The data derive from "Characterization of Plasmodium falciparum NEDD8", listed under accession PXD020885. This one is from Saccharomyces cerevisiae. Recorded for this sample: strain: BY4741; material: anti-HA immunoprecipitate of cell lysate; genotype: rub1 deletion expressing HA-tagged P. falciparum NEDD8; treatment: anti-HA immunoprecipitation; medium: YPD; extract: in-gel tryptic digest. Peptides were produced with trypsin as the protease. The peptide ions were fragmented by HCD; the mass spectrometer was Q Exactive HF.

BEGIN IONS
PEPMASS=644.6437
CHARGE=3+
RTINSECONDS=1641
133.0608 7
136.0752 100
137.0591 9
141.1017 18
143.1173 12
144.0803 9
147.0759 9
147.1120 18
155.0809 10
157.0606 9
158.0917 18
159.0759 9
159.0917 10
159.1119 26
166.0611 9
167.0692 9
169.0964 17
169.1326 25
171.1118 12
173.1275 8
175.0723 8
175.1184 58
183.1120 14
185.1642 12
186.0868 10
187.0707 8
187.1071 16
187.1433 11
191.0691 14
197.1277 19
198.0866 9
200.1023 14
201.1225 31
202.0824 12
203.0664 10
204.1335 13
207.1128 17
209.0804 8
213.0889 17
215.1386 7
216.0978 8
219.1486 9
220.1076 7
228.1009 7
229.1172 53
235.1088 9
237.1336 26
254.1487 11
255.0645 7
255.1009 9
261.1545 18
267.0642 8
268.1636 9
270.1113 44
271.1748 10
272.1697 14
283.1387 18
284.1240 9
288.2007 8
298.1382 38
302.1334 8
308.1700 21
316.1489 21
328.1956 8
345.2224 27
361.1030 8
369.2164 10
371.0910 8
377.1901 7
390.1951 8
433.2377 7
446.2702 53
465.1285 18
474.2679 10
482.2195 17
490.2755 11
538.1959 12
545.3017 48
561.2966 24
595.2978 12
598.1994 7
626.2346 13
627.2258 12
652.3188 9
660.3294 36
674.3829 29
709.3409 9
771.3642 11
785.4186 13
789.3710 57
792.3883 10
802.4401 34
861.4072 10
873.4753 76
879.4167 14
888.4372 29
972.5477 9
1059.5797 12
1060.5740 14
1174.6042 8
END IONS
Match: VHAC[Propionamide]IGGTSFVEDAEGLR
Conf.: 90%
Modified residues: propionamide on C4 | Precursor mass error: -5.9 ppm | Source protein: ATP-dependent RNA helicase eIF4A (TIF1, P10081) | Protein positions: 121-138 | Taxon: Saccharomyces cerevisiae | Observed mass: 1930.909 Da | Residues whose order the peaks leave open: V1-H2, T8-F10
Annotated peaks:
- 158.09: y_1-NH3
- 175.12: y_1
- 198.09: internal GGT-H2O
- 216.10: internal GGT
- 237.13: b_2
- 271.17: y_2-NH3
- 288.20: y_2
- 308.17: b_3
- 328.20: y_3-NH3
- 345.22: y_3
- 474.27: y_4
- 482.22: b_4
- 545.30: y_5
- 595.30: b_5
- 652.32: b_6
- 660.33: y_6
- 709.34: b_7
- 771.36: y_7-H2O
- 789.37: y_7
- 879.42: b_17++
- 888.44: y_8